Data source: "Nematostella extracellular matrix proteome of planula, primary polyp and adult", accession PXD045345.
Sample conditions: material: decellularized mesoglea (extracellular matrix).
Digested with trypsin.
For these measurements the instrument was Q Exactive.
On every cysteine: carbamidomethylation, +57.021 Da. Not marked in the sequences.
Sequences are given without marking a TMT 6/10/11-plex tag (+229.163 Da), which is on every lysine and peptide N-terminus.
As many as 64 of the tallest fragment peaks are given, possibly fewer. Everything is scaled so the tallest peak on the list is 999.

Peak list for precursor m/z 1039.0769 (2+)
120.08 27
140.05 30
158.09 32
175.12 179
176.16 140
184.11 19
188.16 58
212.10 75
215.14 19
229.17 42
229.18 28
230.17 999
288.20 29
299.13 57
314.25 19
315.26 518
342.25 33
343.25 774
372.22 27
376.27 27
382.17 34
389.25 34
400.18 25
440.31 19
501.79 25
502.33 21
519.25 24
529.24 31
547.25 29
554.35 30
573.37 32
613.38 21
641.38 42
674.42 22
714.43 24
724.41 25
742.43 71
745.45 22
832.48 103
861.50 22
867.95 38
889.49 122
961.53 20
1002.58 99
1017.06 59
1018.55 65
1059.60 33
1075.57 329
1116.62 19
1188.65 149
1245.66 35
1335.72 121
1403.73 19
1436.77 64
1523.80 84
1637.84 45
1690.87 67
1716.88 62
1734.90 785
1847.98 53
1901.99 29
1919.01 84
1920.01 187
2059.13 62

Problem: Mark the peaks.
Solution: 120.08 = imm. F; 158.09 = y1-NH3; 175.12 = y1; 184.11 = int. PN-CO; 212.10 = int. PN; 215.14 = int. LT; 230.17 = intact tag; 288.20 = y2; 299.13 = int. PNS; 315.26 = a1; 343.25 = b1; 372.22 = y3-NH3; 389.25 = y3; 400.18 = int. PNST; 440.31 = b2; 502.33 = y4; 547.25 = int. PNSTF; 554.35 = b3; 573.37 = y5; 613.38 = a4; 641.38 = b4; 674.42 = y6; 714.43 = a5; 724.41 = b5-H2O; 742.43 = b5; 745.45 = y7; 832.48 = y8; 861.50 = a6; 867.95 = y17 2+; 889.49 = b6; 961.53 = y9; 1002.58 = b7; 1018.55 = y10; 1059.60 = b8; 1075.57 = y11; 1116.62 = b9; 1188.65 = y12; 1245.66 = b10; 1335.72 = y13; 1403.73 = b12; 1436.77 = y14; 1523.80 = y15; 1637.84 = y16; 1716.88 = y17-H2O; 1734.90 = y17

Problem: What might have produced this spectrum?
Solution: LPNSTFIGGESATALTLR - near certain